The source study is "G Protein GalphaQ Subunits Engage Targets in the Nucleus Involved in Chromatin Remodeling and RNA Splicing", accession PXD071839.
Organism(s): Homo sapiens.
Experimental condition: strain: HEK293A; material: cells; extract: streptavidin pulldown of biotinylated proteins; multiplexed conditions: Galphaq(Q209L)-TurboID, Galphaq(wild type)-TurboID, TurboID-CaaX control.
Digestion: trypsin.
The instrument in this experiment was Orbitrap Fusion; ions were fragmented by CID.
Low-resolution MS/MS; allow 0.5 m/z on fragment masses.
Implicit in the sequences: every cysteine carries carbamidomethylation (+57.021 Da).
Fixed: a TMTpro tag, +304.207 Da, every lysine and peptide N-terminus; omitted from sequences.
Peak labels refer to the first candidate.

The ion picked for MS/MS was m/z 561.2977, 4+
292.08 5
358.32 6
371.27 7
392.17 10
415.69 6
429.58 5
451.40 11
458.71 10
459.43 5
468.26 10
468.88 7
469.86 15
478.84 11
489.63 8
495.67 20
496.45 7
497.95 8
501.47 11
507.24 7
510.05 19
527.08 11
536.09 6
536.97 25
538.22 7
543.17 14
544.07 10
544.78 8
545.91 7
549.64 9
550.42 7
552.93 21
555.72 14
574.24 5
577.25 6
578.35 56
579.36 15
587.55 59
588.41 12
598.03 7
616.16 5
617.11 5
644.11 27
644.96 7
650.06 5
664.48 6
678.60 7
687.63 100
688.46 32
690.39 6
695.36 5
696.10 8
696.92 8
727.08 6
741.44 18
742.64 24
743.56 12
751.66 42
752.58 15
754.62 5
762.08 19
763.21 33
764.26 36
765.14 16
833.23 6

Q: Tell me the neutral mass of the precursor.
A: Neutral mass: 2241.162 Da; formula: (m/z − 1.00728) × 4.

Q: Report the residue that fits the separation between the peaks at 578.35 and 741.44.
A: For a gap of 163.09, the match is tyrosine (Y), with residue mass 163.06.

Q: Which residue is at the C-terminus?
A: R (arginine).

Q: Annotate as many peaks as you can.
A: 687.63 y12 2+, 587.55 y10 2+, 578.35 b3, 751.66 y13 2+, 644.11 y11 2+, 536.97 y9 2+, 741.44 b4, 579.36 b3 isotope, 555.72 y14 3+, 543.17 b11 3+, 501.47 y13 3+ or y5-H2O, 468.26 y8 2+, 392.17 a1 or y10 3+, 507.24 b2

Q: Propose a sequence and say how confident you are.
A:
* DSAYQSITHYRPVSASR	98%

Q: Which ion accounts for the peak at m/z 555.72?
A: That peak, m/z 555.72, is y14 3+: the last 14 residues (YQSITHYRPVSASR), charge 3+.

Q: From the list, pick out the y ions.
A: y8, y9, y10, y11, y12, y13 and y14.